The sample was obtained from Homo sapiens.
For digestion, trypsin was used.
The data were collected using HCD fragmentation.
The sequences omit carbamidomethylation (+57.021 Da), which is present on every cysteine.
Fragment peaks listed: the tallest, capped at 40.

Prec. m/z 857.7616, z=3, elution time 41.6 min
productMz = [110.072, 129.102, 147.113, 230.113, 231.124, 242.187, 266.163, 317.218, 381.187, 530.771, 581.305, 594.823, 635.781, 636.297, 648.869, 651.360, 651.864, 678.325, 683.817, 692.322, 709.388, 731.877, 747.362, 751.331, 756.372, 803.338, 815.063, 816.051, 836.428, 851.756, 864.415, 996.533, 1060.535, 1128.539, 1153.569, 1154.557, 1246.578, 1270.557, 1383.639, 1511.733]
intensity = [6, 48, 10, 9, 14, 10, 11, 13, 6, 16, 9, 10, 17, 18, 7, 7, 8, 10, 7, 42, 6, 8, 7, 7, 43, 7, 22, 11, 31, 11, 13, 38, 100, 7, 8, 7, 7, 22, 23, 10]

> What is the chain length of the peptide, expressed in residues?
23 residues long.

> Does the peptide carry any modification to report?
Reportable modification: yes; oxidation on M19.

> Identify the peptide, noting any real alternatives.
KHDSIKDDSEDLKPVIDGM[+15.9949]DGIK - 99%

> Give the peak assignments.
1060.54 [y10] | 129.10 [y1-H2O] | 756.37 [b13^2+] | 692.32 [b12^2+] | 996.53 [y10-CH4SO] | 836.43 [prec-CH4SO^3+] | 1383.64 [b12] | 815.06 [y22^3+] | 1270.56 [b11] | 636.30 [y6] | 635.78 [b11^2+] | 530.77 [y10^2+] | 864.42 [y8] | 317.22 [y3] | 266.16 [b2] | 851.76 [prec-H2O^3+] | 147.11 [y1] | 594.82 [y11^2+] | 242.19 [y2-H2O] | 1511.73 [b13] | 581.31 [b5] | 1153.57 [y21^2+] | 651.86 [y12^2+ iso1] | 651.36 [y12^2+] | 751.33 [y7] | 747.36 [b13-H2O^2+] | 683.82 [b12-NH3^2+] | 381.19 [b3] | 110.07 [imm(H)]